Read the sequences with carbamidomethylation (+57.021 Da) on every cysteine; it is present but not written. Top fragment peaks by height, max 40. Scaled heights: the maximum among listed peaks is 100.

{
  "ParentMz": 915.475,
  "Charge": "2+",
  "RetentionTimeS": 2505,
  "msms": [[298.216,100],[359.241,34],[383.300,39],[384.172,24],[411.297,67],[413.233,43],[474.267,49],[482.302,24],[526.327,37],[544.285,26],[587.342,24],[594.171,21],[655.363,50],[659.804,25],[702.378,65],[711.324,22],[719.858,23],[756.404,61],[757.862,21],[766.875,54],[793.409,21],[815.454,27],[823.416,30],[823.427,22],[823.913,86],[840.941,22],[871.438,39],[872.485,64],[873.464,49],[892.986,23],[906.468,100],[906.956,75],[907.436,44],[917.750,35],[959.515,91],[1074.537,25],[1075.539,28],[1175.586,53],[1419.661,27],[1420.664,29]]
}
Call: LAILDETDSGLDIDALR - 0.70; IAILDETDSGLDIDALR - 0.25
These differ only by I and L, which have the same mass.
Neutral mass: 1828.935 Da
Peaks accounted for, taking the likeliest candidate: 359.241 -> y3 +ALR, 474.267 -> y4 +D, 587.342 -> y5 +I, 702.378 -> y6 +D, 815.454 -> y7 +L, 872.485 -> y8 +G, 959.515 -> y9 +S, 1074.537 -> y10 +D, 1175.586 -> y11 +T, 1419.661 -> y13 +DE, 766.875 -> y14++ +L, 823.416 -> y15++ +I, 298.216 -> b3 +LAI, 411.297 -> b4 +L, 526.327 -> b5 +D, 655.363 -> b6 +E, 756.404 -> b7 +T, 871.438 -> b8 +D, 757.862 -> y14-H2O++, 383.300 -> a4, 906.468 -> p-H2O++, 906.956 -> p-NH3++, 1075.539 -> y10 M+1, 1420.664 -> y13 M+1

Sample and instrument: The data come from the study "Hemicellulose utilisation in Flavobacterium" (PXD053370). The sample was taken from Flavobacterium sp. F52. Conditions of this sample: strain: DSM2064 (UW101); material: whole cells; medium: minimal A medium with glucose. Enzyme: trypsin. Tandem mass spectra were obtained on Orbitrap Fusion.